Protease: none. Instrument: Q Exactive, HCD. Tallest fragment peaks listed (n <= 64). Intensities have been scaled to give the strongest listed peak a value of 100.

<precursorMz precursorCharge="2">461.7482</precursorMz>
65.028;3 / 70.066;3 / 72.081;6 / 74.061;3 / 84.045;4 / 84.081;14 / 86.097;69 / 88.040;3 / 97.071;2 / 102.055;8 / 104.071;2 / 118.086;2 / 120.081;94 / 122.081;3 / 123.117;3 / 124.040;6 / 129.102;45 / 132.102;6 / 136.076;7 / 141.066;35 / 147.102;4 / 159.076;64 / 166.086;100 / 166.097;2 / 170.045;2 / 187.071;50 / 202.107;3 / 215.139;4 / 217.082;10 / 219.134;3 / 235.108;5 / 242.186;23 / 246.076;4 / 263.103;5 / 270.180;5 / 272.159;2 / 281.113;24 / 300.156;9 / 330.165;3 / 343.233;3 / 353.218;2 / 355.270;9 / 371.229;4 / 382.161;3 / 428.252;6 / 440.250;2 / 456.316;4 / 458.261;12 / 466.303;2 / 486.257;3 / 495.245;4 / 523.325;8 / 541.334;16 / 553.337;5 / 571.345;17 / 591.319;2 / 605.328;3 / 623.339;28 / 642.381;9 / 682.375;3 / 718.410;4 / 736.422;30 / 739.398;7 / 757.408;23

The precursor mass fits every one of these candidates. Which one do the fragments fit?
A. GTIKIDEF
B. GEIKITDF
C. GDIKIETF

B, that is, GEIKITDF.

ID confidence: 99%
What each peak is: y1 = 166.09; imm F = 120.08; imm L/I = 86.10; a2 = 159.08; b2 = 187.07; y6 = 736.42; y5 = 623.34; y2 = 281.11; int. IK = 242.19; b7 = 757.41; b5 = 541.33; imm K-NH3 = 84.08; int. KITD = 458.26; int. TD = 217.08; b6 = 642.38; int. IKI = 355.27; b3 = 300.16; imm E = 102.06; b5-H2O = 523.33; b7-H2O = 739.40; b4 = 428.25; y2-H2O = 263.10; y6-H2O = 718.41; int. EIK = 371.23; imm E-H2O = 84.05; y4 = 495.25; int. IKIT = 456.32; int. IT = 215.14; imm T = 74.06; y3 = 382.16; imm D = 88.04; int. KIT = 343.23; y5-H2O = 605.33; int. ITD = 330.17; a3 = 272.16; int. EIK-H2O = 353.22